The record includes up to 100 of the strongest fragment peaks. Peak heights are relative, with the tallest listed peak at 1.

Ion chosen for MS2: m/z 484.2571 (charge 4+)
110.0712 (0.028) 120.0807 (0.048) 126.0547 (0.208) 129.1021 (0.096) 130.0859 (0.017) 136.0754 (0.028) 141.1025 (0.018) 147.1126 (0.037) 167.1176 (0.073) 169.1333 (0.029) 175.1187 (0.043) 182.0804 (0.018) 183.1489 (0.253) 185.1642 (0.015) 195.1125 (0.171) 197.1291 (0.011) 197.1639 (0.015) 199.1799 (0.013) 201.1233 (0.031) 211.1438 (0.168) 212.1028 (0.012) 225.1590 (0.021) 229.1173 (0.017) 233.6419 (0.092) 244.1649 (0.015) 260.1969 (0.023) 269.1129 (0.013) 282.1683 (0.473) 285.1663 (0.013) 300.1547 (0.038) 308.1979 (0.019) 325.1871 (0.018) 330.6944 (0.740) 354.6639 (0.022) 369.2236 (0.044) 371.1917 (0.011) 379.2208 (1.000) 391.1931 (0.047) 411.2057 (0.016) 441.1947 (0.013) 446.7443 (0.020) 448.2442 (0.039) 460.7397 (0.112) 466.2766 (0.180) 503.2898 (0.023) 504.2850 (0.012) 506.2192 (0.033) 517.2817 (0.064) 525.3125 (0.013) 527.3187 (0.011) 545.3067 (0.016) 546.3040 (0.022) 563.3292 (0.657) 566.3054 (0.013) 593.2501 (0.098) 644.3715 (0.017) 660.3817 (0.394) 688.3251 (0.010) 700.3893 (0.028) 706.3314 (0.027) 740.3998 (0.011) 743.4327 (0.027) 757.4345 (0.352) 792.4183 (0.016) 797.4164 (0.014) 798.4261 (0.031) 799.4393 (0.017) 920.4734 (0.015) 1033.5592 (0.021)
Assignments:
379.2208 → y7^2
330.6944 → y6^2
563.3292 → y5
282.1683 → y5^2
660.3817 → y6
757.4345 → y7
466.2766 → y4
195.1125 → int. PP
233.6419 → y4^2
167.1176 → int. PP-CO
369.2236 → y3
175.1187 → y1
546.3040 → y5-NH3
Top hit: M(+15.99)ERARPEPPPPPPPPPR, probability 90%
Precursor mass error: +0.0 ppm
Protein match: Transcription factor SOX-30 (Sox30, Q8CGW4)
Measured neutral mass: 1932.999 Da
Residues the ladder does not order: M1-P10

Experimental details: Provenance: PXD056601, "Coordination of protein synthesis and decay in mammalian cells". The sample is from Mus musculus. For digestion, trypsin was used. The measurements used Orbitrap Exploris 480 as the mass spectrometer and HCD for fragmentation.